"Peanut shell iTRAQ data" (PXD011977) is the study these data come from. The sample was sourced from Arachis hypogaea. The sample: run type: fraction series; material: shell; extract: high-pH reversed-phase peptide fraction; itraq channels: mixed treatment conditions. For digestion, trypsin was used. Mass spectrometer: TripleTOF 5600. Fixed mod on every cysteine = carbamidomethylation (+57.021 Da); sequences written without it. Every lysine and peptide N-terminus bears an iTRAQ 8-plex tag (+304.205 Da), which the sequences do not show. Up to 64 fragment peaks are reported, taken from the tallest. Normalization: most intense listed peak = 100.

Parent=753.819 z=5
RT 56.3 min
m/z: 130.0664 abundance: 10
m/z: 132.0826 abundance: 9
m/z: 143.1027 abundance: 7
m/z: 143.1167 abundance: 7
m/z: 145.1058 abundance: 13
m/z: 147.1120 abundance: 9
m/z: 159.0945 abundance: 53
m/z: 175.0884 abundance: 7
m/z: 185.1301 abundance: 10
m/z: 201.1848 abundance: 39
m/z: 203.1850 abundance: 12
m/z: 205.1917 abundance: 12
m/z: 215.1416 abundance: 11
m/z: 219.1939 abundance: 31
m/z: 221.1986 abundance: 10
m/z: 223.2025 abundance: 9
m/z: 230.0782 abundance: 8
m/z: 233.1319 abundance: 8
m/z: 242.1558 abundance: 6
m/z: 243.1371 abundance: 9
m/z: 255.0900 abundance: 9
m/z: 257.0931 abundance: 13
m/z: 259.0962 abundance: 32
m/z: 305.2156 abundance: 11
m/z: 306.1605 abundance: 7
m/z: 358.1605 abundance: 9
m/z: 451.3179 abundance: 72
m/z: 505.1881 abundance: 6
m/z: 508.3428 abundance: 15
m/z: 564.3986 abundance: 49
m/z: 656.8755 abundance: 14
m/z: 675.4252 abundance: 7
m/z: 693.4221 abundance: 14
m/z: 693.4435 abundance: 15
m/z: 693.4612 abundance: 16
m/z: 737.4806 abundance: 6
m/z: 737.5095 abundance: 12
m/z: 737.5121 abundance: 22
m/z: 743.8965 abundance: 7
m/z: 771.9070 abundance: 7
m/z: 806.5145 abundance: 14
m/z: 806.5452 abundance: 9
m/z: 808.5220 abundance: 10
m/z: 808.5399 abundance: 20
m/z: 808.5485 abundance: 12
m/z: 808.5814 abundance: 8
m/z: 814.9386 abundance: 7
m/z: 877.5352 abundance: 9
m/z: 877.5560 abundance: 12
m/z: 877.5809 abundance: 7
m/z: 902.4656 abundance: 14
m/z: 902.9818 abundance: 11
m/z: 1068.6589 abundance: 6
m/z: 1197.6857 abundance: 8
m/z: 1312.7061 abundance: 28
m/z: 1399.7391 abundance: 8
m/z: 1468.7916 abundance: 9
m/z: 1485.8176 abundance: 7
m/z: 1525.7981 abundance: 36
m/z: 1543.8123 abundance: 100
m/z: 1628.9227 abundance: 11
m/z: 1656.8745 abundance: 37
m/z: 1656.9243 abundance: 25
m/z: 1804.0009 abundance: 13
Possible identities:
1. KAPYEDSSGIFWDNDSLAGLLALELK: 0.99
PTMs: only the fixed ones | Monoisotopic mass: 3764.0441 Da | Neutral mass: 3764.059 Da | Order not shown by the fragments: P3-Y4, W12-L21
Fragment matches: 159.0945 is W immonium | 230.0782 is DN internal | 451.3179 is y1 | 505.1881 is PYED internal | 564.3986 is y2 | 656.8755 is b6++ | 675.4252 is y3-H2O | 693.4435 is y3 | 737.5121 is b1 | 743.8965 is b8++ | 806.5145 is y4 | 808.5485 is b2 | 877.5560 is y5 | 1068.6589 is b4 | 1197.6857 is b5 | 1468.7916 is b8-H2O | 1525.7981 is b9-H2O | 1543.8123 is b9 | 1656.9243 is b10 | 1804.0009 is b11